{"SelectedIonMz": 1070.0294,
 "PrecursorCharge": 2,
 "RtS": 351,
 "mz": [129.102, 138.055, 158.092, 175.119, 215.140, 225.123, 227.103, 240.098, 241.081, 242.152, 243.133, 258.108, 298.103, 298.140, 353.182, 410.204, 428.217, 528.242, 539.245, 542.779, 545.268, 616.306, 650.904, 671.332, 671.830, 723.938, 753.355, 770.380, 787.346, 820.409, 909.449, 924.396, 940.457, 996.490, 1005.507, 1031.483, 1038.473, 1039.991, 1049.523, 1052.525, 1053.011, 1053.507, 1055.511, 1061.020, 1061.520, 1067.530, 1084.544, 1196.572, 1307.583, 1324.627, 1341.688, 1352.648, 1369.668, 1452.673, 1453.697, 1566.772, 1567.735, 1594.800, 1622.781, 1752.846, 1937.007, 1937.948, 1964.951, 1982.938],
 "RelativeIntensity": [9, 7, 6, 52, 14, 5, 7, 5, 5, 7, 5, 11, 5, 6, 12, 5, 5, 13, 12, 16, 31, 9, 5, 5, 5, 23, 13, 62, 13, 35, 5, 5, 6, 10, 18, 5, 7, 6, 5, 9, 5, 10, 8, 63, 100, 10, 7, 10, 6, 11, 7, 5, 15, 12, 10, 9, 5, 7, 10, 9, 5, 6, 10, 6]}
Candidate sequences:
1. ELQEGLQQEASRPGAPGSER (prob. 90%)
Elemental formula: C87H143N29O34; Explained intensity: 77%; Protein: Caspase recruitment domain-containing protein 10 (CARD10, Q9BWT7); Position in protein: 296-315; Precursor neutral mass: 2138.044 Da; Order not shown by the fragments: Q3-E4, G5-Q7, Q8-E9, A10-R12, P13-G14, P16-E19
Explained peaks: y1-NH3 at 158.092, y1 at 175.119, a2 at 215.140, b2-H2O at 225.123, internal QE-H2O at 240.098, internal LQ at 242.152, b2 at 243.133, internal QE at 258.108, b3-H2O at 353.182, internal LQEG at 428.217, y5-NH3 at 528.242, b5-H2O at 539.245, y11++ at 542.779, y5 at 545.268, y6 at 616.306, y13++ at 671.332, y13++ isotope at 671.830, y8-NH3 at 753.355, y8 at 770.380, y16++ at 820.409, b8-NH3 at 909.449, y18-NH3++ at 940.457, y10-NH3 at 996.490, y19++ at 1005.507, b9-NH3 at 1038.473, b9 at 1055.511, precursor-H2O++ at 1061.020, precursor-NH3++ at 1061.520, y11-NH3 at 1067.530, y11 at 1084.544, y12-NH3 at 1196.572, y13-NH3 at 1324.627, b12-NH3 at 1352.648, b12 at 1369.668, y14-NH3 at 1452.673, b15 at 1594.800, y16-NH3 at 1622.781, b19 at 1964.951

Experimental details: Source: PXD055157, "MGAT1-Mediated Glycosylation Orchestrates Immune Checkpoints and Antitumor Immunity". The sample was sourced from Homo sapiens. Recorded for this sample: strain: MDA-MB-468; material: cell lysate; extract: anti-Flag immunopurification, on-bead digest. The proteins had been digested by trypsin. MS2 spectra: HCD, acquired on Q Exactive Plus.